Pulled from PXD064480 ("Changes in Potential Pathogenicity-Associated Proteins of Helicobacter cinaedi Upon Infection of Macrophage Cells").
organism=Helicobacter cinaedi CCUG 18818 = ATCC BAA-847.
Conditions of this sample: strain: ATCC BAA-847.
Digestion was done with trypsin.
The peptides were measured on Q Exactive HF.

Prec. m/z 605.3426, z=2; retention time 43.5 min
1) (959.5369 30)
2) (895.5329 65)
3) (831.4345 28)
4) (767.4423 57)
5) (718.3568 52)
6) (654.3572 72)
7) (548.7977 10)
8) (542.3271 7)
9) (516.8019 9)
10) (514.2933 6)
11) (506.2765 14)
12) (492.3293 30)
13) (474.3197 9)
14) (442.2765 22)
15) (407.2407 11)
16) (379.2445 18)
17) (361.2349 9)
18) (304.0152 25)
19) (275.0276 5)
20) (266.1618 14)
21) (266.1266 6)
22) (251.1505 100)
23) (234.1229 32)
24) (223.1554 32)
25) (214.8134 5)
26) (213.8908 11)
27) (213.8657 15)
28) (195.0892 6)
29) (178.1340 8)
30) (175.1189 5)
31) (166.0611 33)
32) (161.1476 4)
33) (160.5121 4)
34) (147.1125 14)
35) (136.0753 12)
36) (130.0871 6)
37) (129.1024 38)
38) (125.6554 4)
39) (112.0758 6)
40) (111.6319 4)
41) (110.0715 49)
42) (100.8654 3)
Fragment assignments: 175.12 y1, 506.28 y4, 718.36 y6, 831.43 y7, 959.54 y8, 548.80 y9++, 251.15 b2, 379.24 b3, 492.33 b4, 442.28 y4-CH4SO, 654.36 y6-CH4SO, 767.44 y7-CH4SO, 895.53 y8-CH4SO, 516.80 y9-CH4SO++, 361.23 b3-H2O, 474.32 b4-H2O, 223.16 a2, 266.16 HK internal, 110.07 Imm-H
Suggested sequence: LHKLPDIAM(ox)R, 0.99
Modifications: oxidation on M9
Chemical formula: C53H92N16O14S
Theoretical neutral mass: 1208.6700 Da
Share of listed intensity explained: 70%
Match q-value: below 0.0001
Taxon: Helicobacter cinaedi
Order not fixed by the main ion series: P5-D6, I7-M9